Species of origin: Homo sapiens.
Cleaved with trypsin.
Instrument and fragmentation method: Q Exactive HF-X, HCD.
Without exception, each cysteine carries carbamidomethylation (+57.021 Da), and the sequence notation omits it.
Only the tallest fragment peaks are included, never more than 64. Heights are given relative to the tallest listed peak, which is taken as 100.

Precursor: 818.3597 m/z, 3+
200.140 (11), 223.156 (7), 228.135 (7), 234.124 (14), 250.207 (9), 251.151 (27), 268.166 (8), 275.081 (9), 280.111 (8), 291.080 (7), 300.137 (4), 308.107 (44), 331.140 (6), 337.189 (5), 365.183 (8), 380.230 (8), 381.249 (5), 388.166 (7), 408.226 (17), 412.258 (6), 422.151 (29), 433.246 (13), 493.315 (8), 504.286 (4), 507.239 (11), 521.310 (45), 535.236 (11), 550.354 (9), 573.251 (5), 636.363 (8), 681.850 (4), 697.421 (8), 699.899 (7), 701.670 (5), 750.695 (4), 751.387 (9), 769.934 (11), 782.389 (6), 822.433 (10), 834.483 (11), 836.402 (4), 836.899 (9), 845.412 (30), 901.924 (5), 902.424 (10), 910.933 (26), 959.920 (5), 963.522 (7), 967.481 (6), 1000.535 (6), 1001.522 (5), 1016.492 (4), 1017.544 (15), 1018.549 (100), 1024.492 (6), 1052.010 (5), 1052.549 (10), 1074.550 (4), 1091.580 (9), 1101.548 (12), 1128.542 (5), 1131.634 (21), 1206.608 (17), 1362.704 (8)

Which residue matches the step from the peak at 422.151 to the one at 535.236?
It works out to 113.085, which fits leucine or isoleucine (L/I) (residue mass 113.084).

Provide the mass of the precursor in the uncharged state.
2452.057 Da = 3 × (m/z − 1.00728).

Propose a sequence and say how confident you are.
FCNIMGS(ph)SNGVDQEHFSNVVK(+4) [90%]; FCNIMGSS(ph)NGVDQEHFSNVVK(+4) [10%]
Positional isomers that this scan does not fully resolve.

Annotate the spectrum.
ion	m/z
b2	308.107
y16-H3PO4++	845.412
b3	422.151
y17-H3PO4++	910.933
y10	1206.608
b4	535.236
y7	834.483
a4	507.239
y2	250.207
y9	1091.580
y5	550.354
y6	697.421
y12	1362.704
a2	280.111
internal CNI	388.166
y8	963.522
y19-H3PO4++	1024.492
y14++	782.389
y18-H3PO4++	967.481
y17++	959.920
y9-NH3	1074.550
y12++	681.850

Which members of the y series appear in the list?
y2, y5, y6, y7, y8, y9, y10, y12, y14 and y17.

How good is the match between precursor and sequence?
The calculated m/z equals 818.3570; accordingly, the error equals +3.3 ppm.

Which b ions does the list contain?
b2, b3 and b4.